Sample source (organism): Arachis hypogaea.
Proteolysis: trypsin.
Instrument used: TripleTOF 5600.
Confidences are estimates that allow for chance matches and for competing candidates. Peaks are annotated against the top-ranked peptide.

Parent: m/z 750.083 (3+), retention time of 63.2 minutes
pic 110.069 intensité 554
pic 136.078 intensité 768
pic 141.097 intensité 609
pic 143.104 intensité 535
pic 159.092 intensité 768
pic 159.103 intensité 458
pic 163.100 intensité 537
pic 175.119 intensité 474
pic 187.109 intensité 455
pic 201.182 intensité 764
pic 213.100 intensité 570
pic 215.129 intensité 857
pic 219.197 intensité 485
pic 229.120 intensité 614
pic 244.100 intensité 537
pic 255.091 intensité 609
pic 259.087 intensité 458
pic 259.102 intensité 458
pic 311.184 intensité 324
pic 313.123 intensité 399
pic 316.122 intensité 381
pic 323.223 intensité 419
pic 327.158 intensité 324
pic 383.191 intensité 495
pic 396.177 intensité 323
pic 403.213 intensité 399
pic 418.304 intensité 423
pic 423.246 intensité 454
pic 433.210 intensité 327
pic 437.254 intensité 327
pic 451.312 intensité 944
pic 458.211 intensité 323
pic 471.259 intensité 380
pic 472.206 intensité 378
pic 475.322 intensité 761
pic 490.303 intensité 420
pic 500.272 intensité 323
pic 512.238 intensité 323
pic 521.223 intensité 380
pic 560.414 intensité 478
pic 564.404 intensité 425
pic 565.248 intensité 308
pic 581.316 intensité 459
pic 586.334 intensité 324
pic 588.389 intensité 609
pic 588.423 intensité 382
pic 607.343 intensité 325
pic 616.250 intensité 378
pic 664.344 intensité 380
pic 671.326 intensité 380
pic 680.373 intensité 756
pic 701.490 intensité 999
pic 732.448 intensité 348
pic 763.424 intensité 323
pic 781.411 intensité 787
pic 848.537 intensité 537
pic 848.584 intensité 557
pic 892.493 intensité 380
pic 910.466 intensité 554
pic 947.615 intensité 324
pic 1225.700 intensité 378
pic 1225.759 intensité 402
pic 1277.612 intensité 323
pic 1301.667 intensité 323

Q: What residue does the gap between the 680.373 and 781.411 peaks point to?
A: The residue mass of threonine (T) is 101.048, which matches the gap of 101.038.

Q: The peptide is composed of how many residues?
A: A total of 17 residues.

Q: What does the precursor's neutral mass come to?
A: The calculation (m/z − 1.00728) × 3 returns 2247.227 Da.

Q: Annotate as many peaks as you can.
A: 175.12 y1 +R | 437.25 y3 +VY | 680.37 y6 +ATA | 781.41 y7 +T | 910.47 y8 +E | 418.30 b1 +[iTRAQ8plex]-L | 475.32 b2 +G | 701.49 b4 +LL | 947.62 b6 +FV | 1225.70 b8 +YD | 763.42 y7-H2O | 560.41 a3 | 521.22 YDLE internal | 136.08 Imm-Y

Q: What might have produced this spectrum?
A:
1. [iTRAQ8plex]-LGLLFVYDLETATAVYR [firm, 99%]

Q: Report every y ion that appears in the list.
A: y1, y3, y6, y7 and y8.

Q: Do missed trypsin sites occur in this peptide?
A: Count: 0.

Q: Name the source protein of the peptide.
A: Clathrin heavy chain (Ahy_A07g031850, A0A445C5B9), residues 292 to 308; it is shared, with other genes numbering 2.

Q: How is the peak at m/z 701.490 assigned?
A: m/z: 701.490 | Ion: b4 | Description: the first 4 residues (LGLL), charge 1+